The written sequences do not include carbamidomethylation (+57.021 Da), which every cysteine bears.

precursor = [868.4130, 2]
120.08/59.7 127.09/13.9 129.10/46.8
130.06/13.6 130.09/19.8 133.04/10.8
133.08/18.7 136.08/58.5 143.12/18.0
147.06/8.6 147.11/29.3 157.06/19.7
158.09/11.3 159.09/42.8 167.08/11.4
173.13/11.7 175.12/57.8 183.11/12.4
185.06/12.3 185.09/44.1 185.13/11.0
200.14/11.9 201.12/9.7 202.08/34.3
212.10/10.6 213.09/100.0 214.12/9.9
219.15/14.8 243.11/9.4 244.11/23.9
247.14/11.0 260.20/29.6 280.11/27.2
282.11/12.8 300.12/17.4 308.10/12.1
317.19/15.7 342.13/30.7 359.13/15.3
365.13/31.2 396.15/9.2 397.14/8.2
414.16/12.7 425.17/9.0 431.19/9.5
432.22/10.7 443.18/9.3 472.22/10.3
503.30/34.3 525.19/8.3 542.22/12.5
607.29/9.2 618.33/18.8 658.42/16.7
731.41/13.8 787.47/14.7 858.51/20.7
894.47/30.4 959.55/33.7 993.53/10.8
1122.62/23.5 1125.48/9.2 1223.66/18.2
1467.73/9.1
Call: SNPDSNQVYLDGWLK
Est. probability: 0.90
Modifications: none
Monoisotopic mass: 1734.8213 Da
Mass error: -5.7 ppm
Backbone bonds with an ion: 9 of 14
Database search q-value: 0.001
Measured neutral mass: 1734.811 Da
Residues the ladder does not order: S1-N2, P3-D4, S5-Q7, G12-W13
What each peak is:
129.10	y1-H2O
130.09	y1-NH3
136.08	Y immonium
147.11	y1
159.09	W immonium
185.06	b2-NH3
202.08	b2
260.20	y2
282.11	b3-NH3
300.12	PDS internal
359.13	DGW internal
396.15	b4-H2O
397.14	b4-NH3
414.16	b4
472.22	LDGW internal
503.30	y4
542.22	PDSNQ internal
618.33	y5
731.41	y6
894.47	y7
993.53	y8

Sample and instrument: Cleavage enzyme: trypsin. MS/MS fragmentation: HCD.